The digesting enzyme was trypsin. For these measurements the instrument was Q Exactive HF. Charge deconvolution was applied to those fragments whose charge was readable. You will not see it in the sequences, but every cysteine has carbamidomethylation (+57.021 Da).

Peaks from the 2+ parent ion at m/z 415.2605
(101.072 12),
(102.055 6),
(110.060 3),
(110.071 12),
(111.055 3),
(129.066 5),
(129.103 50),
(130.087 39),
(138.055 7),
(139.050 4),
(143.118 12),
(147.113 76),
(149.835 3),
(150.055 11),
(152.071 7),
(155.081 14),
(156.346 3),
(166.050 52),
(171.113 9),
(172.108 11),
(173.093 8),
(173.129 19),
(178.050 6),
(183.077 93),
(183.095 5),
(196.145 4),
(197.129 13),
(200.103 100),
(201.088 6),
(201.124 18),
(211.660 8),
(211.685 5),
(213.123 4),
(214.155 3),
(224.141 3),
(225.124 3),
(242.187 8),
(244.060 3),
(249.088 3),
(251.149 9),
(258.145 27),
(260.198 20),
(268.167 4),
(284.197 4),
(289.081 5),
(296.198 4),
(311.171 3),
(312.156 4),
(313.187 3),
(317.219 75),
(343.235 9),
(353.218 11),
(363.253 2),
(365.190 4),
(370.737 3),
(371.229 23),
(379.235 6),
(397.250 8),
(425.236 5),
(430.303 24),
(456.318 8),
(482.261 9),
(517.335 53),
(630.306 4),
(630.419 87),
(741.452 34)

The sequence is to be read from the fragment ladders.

Taking the precursor at m/z 415.2605 with its charge of 2+, we get a neutral mass of 828.506 Da.

y ions read from the C-terminal end; the starting point is water plus a proton (19.018):
y1 147.113: +128.095 = K
y2 260.198: +113.085 = L/I
y3 317.219: +57.021 = G
y4 430.303: +113.084 = L/I
y5 517.335: +87.032 = S
y6 630.419: +113.084 = L/I
Final y -> MH+: 199.09 = possibly A + Q (order not shown)

b-ion series, N-terminus onward, starting at 1.007 (a proton):
b2 200.103: +199.096 = possibly A + Q (order not shown)
b3 313.187: +113.084 = L/I

Putting the steps together: [199.096]LSLGLK. This is not a full sequence. Each L may be isoleucine.

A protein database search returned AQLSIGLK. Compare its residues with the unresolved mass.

AQ accounts for the 199.096 gap (calc. 199.096).
Peptide mass: 828.507 Da (calculated).

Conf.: very strong, 99%
Fragment annotation: 101.072 -> imm(Q), 129.103 -> y1-H2O, 130.087 -> y1-NH3, 143.118 -> IG-CO internal, 147.113 -> y1, 171.113 -> IG internal, 172.108 -> a2, 173.129 -> LS-CO internal, 183.077 -> b2-NH3, 200.103 -> b2, 201.124 -> LS internal, 242.187 -> y2-H2O, 258.145 -> SIG internal, 260.198 -> y2, 284.197 -> IGL internal, 313.187 -> b3, 317.219 -> y3, 370.737 -> y7-H2O^2, 371.229 -> y7-NH3^2, 430.303 -> y4, 517.335 -> y5, 630.419 -> y6, 741.452 -> y7-NH3